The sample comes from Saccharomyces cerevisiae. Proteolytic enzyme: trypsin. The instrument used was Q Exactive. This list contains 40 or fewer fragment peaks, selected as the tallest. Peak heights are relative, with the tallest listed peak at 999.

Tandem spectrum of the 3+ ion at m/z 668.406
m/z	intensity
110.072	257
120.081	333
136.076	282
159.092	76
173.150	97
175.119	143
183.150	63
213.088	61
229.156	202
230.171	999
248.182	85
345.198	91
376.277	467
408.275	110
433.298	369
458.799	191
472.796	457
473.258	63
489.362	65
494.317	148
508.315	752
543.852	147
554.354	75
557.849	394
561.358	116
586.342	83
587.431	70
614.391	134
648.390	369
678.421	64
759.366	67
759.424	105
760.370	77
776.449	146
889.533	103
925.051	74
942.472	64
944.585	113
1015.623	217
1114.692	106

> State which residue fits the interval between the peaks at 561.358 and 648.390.
Measured gap 87.032 versus residue mass 87.032: a match to serine (S).

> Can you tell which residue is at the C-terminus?
The residue is lysine (K).

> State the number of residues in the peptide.
Length: 12 residues.

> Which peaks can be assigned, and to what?
y1 = 376.28, y2 = 433.30, y3 = 561.36, y4 = 648.39, y5 = 776.45, y6 = 889.53, b1 = 587.43, b3 2+ = 408.28, b4 = 944.59, b4 2+ = 472.80, b5 = 1015.62, b5 2+ = 508.32, b6 = 1114.69, b6 2+ = 557.85, b7 2+ = 614.39, b8 2+ = 678.42, y5-NH3 = 759.42, whole tag = 230.17

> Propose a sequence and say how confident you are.
[TMT6plex]-K[TMT6plex]VEEAVLQSQGK[TMT6plex] (0.99)

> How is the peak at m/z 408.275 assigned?
The ion observed at m/z 408.275 is b3 2+. It represents the first 3 residues (KVE), charge 2+.

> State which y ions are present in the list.
y1, y2, y3, y4, y5 and y6.